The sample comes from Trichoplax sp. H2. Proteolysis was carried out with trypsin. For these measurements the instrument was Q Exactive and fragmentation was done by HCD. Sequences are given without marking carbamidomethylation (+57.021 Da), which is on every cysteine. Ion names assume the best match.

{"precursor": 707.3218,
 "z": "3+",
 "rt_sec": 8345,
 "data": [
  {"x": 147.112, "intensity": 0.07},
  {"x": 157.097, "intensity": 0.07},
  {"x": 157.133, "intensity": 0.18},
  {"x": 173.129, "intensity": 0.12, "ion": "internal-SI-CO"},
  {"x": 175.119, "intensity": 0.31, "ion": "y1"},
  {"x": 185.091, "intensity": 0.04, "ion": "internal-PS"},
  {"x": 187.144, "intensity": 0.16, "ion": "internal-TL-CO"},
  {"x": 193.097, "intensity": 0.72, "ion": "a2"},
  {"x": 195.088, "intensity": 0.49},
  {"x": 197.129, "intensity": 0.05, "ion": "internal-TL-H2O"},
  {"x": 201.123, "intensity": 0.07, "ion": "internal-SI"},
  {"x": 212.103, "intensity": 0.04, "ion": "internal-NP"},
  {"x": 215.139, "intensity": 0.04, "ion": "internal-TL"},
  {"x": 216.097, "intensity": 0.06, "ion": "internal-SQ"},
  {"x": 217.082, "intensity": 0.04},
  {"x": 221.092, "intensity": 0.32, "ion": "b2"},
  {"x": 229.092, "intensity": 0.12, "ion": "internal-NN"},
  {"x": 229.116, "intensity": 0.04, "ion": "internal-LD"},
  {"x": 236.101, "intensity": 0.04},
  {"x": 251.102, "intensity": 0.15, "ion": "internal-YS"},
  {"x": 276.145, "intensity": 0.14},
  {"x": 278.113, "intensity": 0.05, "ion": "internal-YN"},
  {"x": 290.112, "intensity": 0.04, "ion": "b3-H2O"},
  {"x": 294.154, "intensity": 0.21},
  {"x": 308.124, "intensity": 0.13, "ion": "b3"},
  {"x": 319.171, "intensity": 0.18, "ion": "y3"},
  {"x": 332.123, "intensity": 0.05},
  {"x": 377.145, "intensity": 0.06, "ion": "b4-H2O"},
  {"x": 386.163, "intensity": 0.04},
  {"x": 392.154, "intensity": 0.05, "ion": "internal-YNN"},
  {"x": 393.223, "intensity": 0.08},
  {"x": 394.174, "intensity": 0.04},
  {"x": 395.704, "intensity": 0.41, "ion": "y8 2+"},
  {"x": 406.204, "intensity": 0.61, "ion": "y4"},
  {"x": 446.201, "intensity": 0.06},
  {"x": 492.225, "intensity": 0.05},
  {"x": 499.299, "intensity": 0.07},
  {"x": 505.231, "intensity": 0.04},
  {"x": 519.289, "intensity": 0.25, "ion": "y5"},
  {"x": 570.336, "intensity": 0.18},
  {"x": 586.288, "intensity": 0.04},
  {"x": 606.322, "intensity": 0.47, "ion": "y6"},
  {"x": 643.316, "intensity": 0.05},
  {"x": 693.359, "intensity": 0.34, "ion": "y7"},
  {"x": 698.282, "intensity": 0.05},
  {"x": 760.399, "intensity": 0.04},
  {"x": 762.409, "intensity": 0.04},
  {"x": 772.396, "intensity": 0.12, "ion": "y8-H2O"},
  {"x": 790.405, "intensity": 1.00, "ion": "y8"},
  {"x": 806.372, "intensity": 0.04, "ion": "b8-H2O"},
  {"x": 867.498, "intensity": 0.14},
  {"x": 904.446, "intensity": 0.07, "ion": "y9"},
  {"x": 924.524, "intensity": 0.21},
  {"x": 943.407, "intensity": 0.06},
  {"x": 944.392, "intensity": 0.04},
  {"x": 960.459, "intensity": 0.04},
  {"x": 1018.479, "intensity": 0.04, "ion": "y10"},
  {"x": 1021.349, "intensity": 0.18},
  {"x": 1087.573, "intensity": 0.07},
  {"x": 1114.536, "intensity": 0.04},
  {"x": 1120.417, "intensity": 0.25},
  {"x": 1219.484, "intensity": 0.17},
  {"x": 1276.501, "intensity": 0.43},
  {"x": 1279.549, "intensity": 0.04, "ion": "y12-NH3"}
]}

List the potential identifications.
GYSSSQTLDYNNPSSISGSR
P(correct): 0.99
Probably co-isolated: VGGNYGPTVAPLNR/2 at m/z 707.87, with b2 157.097, y4 499.299, y5 570.336, y8 867.498, y9 924.524